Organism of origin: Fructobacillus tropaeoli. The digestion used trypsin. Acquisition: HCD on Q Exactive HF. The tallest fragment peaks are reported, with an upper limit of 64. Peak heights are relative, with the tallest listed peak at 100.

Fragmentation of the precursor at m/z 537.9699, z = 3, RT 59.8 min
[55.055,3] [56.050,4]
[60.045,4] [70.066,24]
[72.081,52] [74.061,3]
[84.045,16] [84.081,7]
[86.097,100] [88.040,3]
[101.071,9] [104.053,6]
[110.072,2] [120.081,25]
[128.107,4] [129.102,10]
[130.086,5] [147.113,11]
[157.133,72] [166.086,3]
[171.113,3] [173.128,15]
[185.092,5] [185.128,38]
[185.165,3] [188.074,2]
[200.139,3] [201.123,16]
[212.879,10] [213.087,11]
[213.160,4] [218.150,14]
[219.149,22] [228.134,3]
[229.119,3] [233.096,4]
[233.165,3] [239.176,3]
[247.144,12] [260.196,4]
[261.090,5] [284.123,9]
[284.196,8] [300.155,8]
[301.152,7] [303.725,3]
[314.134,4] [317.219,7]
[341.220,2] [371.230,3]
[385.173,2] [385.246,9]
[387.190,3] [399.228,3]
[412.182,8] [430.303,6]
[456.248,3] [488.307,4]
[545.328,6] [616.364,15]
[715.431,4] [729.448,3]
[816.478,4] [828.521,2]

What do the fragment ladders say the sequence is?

For the precursor at m/z 537.9699 in charge state 3+, the neutral mass is 1610.888 Da.

y ions in order from the C-terminus, measured from water plus a proton (19.018):
y1 147.113: +128.095 = K
y2 218.150: +71.037 = A
y3 317.219: +99.069 = V
y4 430.303: +113.084 = L/I
y5 545.328: +115.025 = D
y6 616.364: +71.036 = A
y7 729.448: +113.084 = L/I
y8 816.478: +87.030 = S
Gap from the last y ion to MH+: 795.42 = an unresolved gap

b series, N-terminal end first, starting from the mass of a proton (1.007):
b2 185.128: +184.121 = a gap that could be A + L/I
b3 284.196: +99.068 = V
b4 385.246: +101.050 = T

Across the two ladders, b 385.246 to the complement of y 816.478: 411.18 = an unresolved gap

Reading, N- to C-terminus: <gap 184.121>VT<gap 411.18>SLADLVAK (unresolved stretches are given as masses). Leu and Ile weigh the same, so both are written L.

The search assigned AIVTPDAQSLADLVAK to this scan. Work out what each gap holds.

- AI: calculated 184.121, observed 184.121
- PDAQ: calculated 411.175, observed 411.18
Whole peptide: calculated 1610.888 Da, measured 1610.888.

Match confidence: firm, 99%
Fragment ions: 86.097 (imm(L/I)) | 157.133 (a2) | 72.081 (imm(V)) | 185.128 (b2) | 70.066 (imm(P)) | 84.045 (imm(Q-NH3)) | 201.123 (y2-NH3) | 616.364 (y6) | 218.150 (y2) | 213.087 (internal PD) | 147.113 (y1) | 129.102 (y1-H2O) | 385.246 (b4) | 101.071 (imm(Q)) | 284.123 (internal PDA) | 412.182 (internal PDAQ) | 300.155 (internal LAD) | 284.196 (b3) | 84.081 (imm(K-NH3)) | 317.219 (y3) | 545.328 (y5) | 430.303 (y4) | 130.086 (y1-NH3) | 185.092 (internal PD-CO) | 816.478 (y8) | 60.045 (imm(S)) | 314.134 (internal TPD) | 213.160 (internal IV) | 729.448 (y7) | 74.061 (y1²⁺) | 171.113 (internal VA) | 185.165 (internal IV-CO) | 88.040 (imm(D)) | 229.119 (internal DL) | 387.190 (internal SLAD) | 200.139 (y2-H2O) | 385.173 (internal TPDA)